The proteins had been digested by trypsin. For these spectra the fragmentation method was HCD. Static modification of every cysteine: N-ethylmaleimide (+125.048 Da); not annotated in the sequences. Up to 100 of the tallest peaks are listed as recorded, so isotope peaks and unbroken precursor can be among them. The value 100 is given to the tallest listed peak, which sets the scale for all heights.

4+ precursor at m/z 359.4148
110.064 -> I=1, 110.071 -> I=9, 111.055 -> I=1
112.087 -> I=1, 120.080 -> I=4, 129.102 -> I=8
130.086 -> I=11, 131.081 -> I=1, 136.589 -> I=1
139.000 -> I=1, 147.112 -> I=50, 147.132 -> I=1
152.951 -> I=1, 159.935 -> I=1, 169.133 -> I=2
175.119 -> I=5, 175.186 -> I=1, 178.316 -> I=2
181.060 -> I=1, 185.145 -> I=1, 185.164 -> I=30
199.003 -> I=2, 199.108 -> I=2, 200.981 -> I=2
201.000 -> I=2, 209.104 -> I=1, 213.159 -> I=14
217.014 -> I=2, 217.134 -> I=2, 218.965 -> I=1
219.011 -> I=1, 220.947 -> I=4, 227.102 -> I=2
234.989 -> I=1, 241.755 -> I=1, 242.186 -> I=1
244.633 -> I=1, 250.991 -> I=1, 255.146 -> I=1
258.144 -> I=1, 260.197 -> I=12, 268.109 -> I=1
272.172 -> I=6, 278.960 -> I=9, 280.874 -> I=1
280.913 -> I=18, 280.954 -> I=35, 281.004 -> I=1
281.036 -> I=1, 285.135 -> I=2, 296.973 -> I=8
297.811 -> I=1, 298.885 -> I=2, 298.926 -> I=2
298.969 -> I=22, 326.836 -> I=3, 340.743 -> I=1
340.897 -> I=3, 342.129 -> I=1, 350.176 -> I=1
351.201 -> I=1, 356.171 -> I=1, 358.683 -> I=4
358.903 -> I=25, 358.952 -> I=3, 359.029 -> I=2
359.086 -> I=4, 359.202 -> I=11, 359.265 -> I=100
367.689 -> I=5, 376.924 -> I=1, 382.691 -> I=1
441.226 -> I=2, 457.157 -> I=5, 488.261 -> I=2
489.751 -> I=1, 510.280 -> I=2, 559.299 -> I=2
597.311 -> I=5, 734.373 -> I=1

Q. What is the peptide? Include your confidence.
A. PEDDPFHSTHPR
Confidence: 99%
Competing matches: none in contention

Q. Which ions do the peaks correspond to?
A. 175.119 y1; 272.172 y2; 136.589 y2(2+); 510.280 y4; 597.311 y5; 734.373 y6; 367.689 y6(2+); 441.226 y7(2+); 489.751 y8(2+); 326.836 y8(3+); 227.102 b2; 342.129 b3; 457.157 b4; 255.146 y2-NH3; 199.108 a2; 110.071 H immonium; 112.087 R-NH3 immonium; 120.080 F immonium

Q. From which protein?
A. Uncharacterized protein (AAT19DRAFT_15463, A0A2T0A7K0, Rhodotorula toruloides), residues 413 to 424 (not unique: other genes encoding it, 1).

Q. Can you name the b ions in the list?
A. b2, b3 and b4.

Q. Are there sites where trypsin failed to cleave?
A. There are none.

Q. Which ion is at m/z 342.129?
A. m/z 342.129 is due to b3, that is, the first 3 residues (PED), charge 1+.